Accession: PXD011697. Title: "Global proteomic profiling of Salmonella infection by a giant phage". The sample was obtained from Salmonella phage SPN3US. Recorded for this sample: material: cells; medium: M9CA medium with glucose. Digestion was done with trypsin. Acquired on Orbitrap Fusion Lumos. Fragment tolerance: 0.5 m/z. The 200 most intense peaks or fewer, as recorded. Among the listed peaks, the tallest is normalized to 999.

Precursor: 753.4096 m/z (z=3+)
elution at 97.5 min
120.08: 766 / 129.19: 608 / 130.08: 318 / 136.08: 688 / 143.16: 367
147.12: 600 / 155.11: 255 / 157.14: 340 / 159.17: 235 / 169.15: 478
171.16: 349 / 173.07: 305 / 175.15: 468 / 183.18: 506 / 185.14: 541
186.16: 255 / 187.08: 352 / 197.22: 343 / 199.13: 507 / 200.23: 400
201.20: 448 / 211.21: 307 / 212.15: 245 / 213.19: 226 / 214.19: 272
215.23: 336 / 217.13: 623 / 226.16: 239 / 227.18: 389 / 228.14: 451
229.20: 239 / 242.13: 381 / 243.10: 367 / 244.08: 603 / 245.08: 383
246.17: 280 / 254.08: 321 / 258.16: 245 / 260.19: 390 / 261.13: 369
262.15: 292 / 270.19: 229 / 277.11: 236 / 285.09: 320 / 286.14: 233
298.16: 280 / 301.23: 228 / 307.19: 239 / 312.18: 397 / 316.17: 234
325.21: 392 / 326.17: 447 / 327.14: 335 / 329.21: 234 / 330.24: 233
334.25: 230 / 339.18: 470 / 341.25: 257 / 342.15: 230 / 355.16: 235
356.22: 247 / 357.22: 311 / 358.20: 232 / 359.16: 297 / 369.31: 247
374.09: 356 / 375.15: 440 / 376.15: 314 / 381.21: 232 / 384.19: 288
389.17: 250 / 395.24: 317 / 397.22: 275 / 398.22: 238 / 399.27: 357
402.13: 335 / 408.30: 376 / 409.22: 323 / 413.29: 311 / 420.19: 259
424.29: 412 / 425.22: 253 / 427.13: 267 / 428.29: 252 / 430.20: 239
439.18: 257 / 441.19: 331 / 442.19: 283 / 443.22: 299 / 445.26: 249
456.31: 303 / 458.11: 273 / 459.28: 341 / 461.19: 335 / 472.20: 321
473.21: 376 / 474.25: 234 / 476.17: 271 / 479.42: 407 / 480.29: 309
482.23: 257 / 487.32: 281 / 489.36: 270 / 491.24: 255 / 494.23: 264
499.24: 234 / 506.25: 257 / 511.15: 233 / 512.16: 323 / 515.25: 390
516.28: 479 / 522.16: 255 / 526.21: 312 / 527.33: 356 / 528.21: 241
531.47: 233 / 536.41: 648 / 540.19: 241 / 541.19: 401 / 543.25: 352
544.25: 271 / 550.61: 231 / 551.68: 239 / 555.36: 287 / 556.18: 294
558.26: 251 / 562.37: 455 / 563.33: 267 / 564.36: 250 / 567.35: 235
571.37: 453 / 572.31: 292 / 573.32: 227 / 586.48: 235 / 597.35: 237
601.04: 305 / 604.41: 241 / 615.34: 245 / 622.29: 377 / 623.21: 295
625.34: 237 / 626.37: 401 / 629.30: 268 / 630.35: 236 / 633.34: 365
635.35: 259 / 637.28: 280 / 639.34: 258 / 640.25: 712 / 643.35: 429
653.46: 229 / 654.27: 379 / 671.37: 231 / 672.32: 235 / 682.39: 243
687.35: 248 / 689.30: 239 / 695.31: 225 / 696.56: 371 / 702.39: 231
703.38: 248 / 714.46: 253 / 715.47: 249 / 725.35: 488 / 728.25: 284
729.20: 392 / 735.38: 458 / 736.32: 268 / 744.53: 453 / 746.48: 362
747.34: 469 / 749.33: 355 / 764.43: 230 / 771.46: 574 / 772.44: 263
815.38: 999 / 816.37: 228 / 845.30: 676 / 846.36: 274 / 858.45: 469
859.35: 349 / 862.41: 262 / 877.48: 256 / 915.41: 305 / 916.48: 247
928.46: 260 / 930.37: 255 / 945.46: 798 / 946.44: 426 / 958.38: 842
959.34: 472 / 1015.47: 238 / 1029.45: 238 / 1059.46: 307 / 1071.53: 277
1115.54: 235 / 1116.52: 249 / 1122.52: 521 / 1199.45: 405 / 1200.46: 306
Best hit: RLMEEEGILAGISSGAAVAAALK at M+1 - 0.60; else R[Deamidated]LMEEEGILAGISSGAAVAAALK - 0.15
The extra dalton could be deamidation or an isotope peak.
Measured neutral mass: 2257.207 Da (M+1 peak)
Matched peaks (first sequence): y1 = 147.12, a2 or y2-H2O = 242.13, y2 = 260.19, b2 = 270.19, b3-NH3 or y4-H2O = 384.19, y4 = 402.13, y5 = 473.21, b9++ = 536.41, y13++ = 558.26, y6 = 572.31, y7-H2O = 625.34, y7 = 643.35, y8 = 714.46, y17++ = 735.38, precursor-H2O+++ = 747.34, y9 = 771.46, b7 = 845.30, b7 M+1 = 846.36, y10 = 858.45, b19++ or y11-NH3 = 928.46, y11 = 945.46, y11 M+1 = 946.44, b8 = 958.38, b8 M+1 = 959.34, b9 = 1071.53, y13 = 1115.54, b11 = 1199.45, b11 M+1 = 1200.46